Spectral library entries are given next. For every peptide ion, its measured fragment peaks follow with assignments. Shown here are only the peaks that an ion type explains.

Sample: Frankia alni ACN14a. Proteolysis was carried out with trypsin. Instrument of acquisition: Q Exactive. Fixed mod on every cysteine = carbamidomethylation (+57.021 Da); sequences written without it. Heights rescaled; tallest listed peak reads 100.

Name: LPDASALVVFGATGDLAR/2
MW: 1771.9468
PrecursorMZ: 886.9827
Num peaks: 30
175.119 14 y1
183.149 16 a2
211.144 13 b2
213.087 18 internal-PD
230.114 11 internal-ASA
284.124 35 internal-PDA
326.171 14 b3
359.240 22 y3
371.155 13 internal-PDAS
397.207 11 b4
442.194 15 internal-PDASA
457.240 8 y4-17
466.231 9 b5-18
527.283 20 a6
537.268 16 b6-18
555.277 44 b6
632.332 13 y6
640.367 16 a7
668.363 16 b7
703.376 10 y7
760.395 50 y8
767.431 12 b8
907.464 78 y9
1006.532 100 y10
1105.601 77 y11
1218.685 46 y12
1289.721 25 y13
1376.758 25 y14
1447.796 9 y15
1562.817 14 y16
ID confidence: high

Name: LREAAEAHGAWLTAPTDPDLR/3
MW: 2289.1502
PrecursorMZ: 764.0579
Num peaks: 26
159.092 10 imm W
175.119 16 y1
288.203 93 y2
314.133 7 internal-PTD
407.208 8 y7^2+
439.727 20 b8^2+
468.239 69 b9^2+
500.283 83 y4
503.757 100 b10^2+
596.797 50 b11^2+
653.338 25 b12^2+
653.840 26 b12^2+ M+1
670.351 21 b6
694.857 46 b13-18^2+
703.863 12 b13^2+
730.375 16 b14-18^2+
739.382 10 b14^2+
741.390 32 b7
813.411 71 y7
878.449 16 b8
884.449 31 y8
985.496 64 y9
1006.502 15 b10
1098.580 23 y10
1284.654 14 y11
1412.723 8 y13
ID confidence: high

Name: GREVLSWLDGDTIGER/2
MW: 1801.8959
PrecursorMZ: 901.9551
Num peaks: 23
158.092 8 y1-17
175.119 50 y1
197.104 14 b2-17
214.131 10 b2
286.139 12 internal-LDG
326.145 19 b3-17
343.170 8 b3
344.156 12 y3-17
425.212 7 b4-17
555.326 8 b5
575.315 88 y5
747.363 100 y7
862.393 15 y8
892.951 27 precursor-18^2+
893.452 34 precursor-17^2+
975.468 14 y9
1056.547 89 b9
1161.559 11 y10
1228.598 50 b11
1248.588 21 y11
1361.672 11 y12
1589.798 8 y14
1628.798 12 b15
ID confidence: high

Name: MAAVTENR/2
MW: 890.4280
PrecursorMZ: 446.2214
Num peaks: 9
72.082 34 imm V
104.053 97 imm M
175.090 100 a2
175.118 60 y1
203.085 74 b2
274.121 43 b3
289.161 23 y2
519.253 45 y4
689.360 20 y6
ID confidence: high